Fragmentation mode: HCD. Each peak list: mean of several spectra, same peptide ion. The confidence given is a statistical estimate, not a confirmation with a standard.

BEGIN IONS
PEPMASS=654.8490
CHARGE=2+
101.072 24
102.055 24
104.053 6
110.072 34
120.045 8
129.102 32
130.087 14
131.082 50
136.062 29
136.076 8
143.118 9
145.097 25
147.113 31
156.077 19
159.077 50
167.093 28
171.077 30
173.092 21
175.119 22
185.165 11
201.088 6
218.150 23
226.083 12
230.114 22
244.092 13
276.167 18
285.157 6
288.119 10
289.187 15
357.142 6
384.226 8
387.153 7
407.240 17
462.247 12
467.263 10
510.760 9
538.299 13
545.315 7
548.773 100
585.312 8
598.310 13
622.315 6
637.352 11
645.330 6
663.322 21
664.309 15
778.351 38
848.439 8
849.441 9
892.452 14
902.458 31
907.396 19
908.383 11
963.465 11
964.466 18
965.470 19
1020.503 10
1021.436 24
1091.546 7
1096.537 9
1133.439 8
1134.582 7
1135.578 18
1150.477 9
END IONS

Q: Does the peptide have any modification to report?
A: Yes, the peptide bears carbamidomethylation on H3.

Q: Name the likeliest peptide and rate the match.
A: LVH[Carbamidomethyl]GEEGLQAAK, firm

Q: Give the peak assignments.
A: Imm-Q (101.07); Imm-E (102.06); Imm-H (110.07); y1-H2O (129.10); y1-NH3 (130.09); y1 (147.11); a2 (185.17); y2 (218.15); y3 (289.19); internal LQAA (384.23); b3 (407.24); b9²⁺ (510.76); y10²⁺ (548.77); y11²⁺ (598.31); b8 (892.45); y9 (902.46); b9 (1020.50); b10 (1091.55); y10 (1096.54)

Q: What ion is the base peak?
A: The annotation at m/z 548.773 is y10²⁺, which stands for the last 10 residues (HGEEGLQAAK), charge 2+.

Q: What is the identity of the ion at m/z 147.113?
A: m/z 147.113 is identified as y1, representing the last residue (K), charge 1+.

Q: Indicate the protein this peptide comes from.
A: Tyrosine--tRNA ligase (tyrS, P0AGJ9), residues 310 to 321.

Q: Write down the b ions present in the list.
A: b3, b8, b9 and b10.